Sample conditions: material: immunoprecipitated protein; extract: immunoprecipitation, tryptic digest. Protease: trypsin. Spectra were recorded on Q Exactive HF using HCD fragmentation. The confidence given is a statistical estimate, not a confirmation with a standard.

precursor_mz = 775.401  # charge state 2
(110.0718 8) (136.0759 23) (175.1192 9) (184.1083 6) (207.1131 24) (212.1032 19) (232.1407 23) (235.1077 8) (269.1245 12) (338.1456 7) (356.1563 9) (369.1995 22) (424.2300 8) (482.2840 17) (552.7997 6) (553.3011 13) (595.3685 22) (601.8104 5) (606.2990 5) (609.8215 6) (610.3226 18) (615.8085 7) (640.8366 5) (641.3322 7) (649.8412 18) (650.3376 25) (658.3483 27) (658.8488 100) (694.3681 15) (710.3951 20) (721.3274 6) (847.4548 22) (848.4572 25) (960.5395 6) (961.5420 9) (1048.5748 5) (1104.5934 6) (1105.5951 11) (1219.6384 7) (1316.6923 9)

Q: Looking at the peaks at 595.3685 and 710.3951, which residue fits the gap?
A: Gap: 115.0266 | Match: aspartate (D) | Residue mass: 115.0269

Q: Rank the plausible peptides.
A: YAPNGSLHDILHGR (99%)

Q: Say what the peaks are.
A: 110.0718 immonium H; 136.0759 immonium Y; 175.1192 y1; 184.1083 int PN-CO; 207.1131 a2; 212.1032 int PN; 232.1407 y2; 235.1077 b2; 269.1245 int PNG; 356.1563 int PNGS; 369.1995 y3; 424.2300 y7^2; 482.2840 y4; 552.7997 y10^2; 595.3685 y5; 606.2990 int PNGSLH; 609.8215 y11^2; 658.3483 y12^2; 710.3951 y6; 847.4548 y7; 960.5395 y8; 1104.5934 y10

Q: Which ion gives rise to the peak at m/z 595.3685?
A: The peak at m/z 595.3685 is y5: the last 5 residues (ILHGR), charge 1+.

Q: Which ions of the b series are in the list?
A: b2.

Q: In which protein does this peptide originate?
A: Receptor-like cytoplasmic kinase 1 (CARK1, Q9LUT0), residues 143 to 156.